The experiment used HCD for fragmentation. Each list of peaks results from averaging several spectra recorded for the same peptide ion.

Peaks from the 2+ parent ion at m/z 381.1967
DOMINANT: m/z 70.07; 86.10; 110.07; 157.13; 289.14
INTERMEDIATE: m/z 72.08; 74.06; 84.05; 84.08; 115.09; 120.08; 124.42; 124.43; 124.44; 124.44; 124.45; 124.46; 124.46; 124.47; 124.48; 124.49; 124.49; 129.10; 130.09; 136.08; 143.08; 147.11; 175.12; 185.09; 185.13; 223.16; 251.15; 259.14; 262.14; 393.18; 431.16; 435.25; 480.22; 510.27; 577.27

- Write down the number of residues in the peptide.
  Length: 7 residues.

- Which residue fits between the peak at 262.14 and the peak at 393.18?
  The peaks are 131.04 apart, matching methionine (M) with residue mass 131.04.

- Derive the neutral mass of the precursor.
  760.379 Da = 2 × (m/z − 1.00728).

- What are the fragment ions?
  [(147.11, "y1 +K"), (262.14, "y2 +D"), (393.18, "y3 +M"), (480.22, "y4 +S"), (577.27, "y5 +P"), (289.14, "y5++"), (185.13, "b2 +AI"), (129.10, "y1-H2O"), (130.09, "y1-NH3"), (157.13, "a2"), (185.09, "internal PS"), (431.16, "internal PSMD"), (70.07, "immonium P"), (84.08, "immonium K-NH3"), (86.10, "immonium L/I")]

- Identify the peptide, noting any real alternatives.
  AIPSMDK (0.99)